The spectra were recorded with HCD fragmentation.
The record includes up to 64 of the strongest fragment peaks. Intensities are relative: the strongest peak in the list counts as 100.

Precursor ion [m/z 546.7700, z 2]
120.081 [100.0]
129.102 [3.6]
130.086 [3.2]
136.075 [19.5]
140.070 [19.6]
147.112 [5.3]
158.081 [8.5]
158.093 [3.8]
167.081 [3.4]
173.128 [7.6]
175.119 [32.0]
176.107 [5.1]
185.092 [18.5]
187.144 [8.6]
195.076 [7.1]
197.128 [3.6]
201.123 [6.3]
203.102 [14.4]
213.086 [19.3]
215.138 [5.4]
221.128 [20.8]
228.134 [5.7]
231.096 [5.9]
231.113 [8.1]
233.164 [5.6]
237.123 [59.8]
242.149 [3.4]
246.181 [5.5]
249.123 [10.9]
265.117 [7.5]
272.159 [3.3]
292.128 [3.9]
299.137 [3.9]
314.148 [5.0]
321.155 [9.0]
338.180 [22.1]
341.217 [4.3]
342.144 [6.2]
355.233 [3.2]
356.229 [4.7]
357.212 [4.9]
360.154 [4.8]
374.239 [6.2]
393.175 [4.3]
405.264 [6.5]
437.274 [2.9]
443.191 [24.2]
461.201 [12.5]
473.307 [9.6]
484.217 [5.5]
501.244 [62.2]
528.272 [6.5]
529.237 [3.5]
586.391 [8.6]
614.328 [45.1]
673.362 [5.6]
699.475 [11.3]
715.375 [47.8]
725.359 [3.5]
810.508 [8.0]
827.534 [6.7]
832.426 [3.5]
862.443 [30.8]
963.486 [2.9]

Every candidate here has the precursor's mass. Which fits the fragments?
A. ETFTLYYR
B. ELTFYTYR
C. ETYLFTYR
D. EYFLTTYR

A, peptide ETFTLYYR.

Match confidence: 0.99
Peak identities: imm. F 120.081, imm. Y 136.075, y1-NH3 158.093, y1 175.119, internal TL-CO 187.144, internal TL-H2O 197.128, a2 203.102, b2-H2O 213.086, internal TL 215.138, internal TF-CO 221.128, b2 231.096, internal TF-H2O 231.113, internal TF 249.123, y2-NH3 321.155, y2 338.180, b3-H2O 360.154, b4-H2O 461.201, y3-NH3 484.217, y3 501.244, y4 614.328, y5 715.375, y6 862.443, y7 963.486